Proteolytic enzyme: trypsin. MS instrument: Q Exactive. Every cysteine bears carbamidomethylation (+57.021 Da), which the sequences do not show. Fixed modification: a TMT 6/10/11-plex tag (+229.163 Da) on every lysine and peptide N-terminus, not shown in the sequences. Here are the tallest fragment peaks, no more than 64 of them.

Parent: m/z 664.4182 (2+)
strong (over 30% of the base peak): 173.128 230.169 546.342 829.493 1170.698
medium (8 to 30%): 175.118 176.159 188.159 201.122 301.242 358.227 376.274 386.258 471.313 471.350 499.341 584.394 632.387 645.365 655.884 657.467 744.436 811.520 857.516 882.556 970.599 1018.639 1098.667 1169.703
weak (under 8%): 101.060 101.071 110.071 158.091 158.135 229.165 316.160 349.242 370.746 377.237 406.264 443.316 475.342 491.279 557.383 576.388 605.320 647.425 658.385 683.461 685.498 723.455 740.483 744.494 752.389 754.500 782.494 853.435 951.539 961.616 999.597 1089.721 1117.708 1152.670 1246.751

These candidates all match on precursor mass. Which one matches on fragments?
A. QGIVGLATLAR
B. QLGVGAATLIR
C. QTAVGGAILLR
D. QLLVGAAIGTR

D - QLLVGAAIGTR. Count the b and y ions that match: 3 for A, 5 for B, 3 for C and 12 for D.

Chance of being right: 99%
Explained peaks: 101.071 [imm(Q)]; 158.091 [y1-NH3]; 175.118 [y1]; 230.169 [intact tag]; 316.160 [y3-NH3]; 358.227 [b1]; 443.316 [a2]; 471.313 [b2]; 584.394 [b3]; 645.365 [y7]; 683.461 [b4]; 723.455 [b5-NH3]; 740.483 [b5]; 744.436 [y8]; 811.520 [b6]; 857.516 [y9]; 882.556 [b7]; 970.599 [y10]